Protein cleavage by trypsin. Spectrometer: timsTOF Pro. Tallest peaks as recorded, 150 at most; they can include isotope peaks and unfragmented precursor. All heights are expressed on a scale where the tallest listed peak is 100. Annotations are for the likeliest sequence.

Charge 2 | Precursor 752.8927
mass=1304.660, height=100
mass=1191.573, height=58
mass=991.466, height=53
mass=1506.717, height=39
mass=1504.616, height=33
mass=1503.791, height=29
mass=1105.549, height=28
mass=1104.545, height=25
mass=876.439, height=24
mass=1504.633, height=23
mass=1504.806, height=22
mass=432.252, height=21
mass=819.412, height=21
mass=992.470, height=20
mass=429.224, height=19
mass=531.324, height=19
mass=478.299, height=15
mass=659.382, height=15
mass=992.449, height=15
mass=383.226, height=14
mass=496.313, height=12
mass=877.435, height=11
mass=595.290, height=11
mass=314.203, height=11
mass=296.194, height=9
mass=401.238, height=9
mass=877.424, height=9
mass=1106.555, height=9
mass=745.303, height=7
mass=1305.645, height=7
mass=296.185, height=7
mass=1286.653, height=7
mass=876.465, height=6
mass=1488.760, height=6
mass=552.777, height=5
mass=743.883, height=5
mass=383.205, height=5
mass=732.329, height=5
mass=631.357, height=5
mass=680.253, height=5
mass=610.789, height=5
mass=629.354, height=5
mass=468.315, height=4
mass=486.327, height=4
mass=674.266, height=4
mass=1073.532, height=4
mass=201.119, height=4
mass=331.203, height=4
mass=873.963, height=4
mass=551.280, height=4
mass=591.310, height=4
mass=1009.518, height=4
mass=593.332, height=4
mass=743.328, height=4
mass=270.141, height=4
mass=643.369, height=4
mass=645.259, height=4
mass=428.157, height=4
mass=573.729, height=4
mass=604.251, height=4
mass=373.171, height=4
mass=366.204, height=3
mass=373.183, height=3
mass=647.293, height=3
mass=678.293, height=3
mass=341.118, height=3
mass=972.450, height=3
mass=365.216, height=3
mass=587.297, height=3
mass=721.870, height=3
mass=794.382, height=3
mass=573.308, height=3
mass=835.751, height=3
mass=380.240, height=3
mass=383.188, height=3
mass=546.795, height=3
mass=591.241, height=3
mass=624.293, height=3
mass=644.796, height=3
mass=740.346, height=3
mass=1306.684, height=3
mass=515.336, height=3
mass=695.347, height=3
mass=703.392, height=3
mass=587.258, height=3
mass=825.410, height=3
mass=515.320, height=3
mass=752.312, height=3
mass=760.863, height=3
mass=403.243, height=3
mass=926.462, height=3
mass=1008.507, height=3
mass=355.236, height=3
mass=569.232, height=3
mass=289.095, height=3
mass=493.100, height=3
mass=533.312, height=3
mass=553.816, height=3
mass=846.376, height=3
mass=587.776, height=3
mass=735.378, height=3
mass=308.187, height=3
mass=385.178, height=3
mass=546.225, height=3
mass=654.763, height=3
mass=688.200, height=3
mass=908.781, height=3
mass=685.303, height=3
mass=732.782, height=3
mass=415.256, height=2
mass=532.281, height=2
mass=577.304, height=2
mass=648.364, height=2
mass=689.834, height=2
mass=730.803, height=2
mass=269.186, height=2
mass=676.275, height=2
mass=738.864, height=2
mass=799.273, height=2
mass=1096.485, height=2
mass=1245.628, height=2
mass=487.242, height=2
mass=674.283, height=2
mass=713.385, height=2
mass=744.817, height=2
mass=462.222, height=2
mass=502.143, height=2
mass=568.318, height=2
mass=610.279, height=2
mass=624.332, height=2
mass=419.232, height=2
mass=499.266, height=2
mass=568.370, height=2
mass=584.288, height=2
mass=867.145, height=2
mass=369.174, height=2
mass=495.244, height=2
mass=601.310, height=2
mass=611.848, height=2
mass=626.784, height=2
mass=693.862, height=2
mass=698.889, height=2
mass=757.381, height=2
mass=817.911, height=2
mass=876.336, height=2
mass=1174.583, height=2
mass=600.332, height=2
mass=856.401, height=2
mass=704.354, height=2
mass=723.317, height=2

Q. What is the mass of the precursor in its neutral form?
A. It comes to 1503.771 Da, via (m/z − 1.00728) × 2.

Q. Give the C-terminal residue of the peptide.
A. Arginine, symbol R.

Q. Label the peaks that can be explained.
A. {"289.10": "int C[+57.0215]Q", "296.19": "b3-18", "314.20": "b3", "331.20": "y3", "373.17": "int SLDG", "383.23": "b4-18", "401.24": "b4", "432.25": "y4", "496.31": "b5-18", "531.32": "y5", "552.78": "y10^2+", "587.30": "y11-18^2+", "587.78": "y11-17^2+", "629.35": "b6", "659.38": "y6", "693.86": "y13-17^2+", "743.88": "precursor-18^2+", "819.41": "y7", "876.44": "y8", "877.44": "y8 isotope", "991.47": "y9", "992.47": "y9 isotope", "1073.53": "b10", "1104.55": "y10", "1105.55": "y10 isotope", "1106.56": "y10 2nd isotope", "1174.58": "b11", "1191.57": "y11", "1286.65": "y12-18", "1304.66": "y12"}

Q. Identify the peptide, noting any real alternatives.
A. TVLSLDGC[+57.0215]QVTGVR [0.99]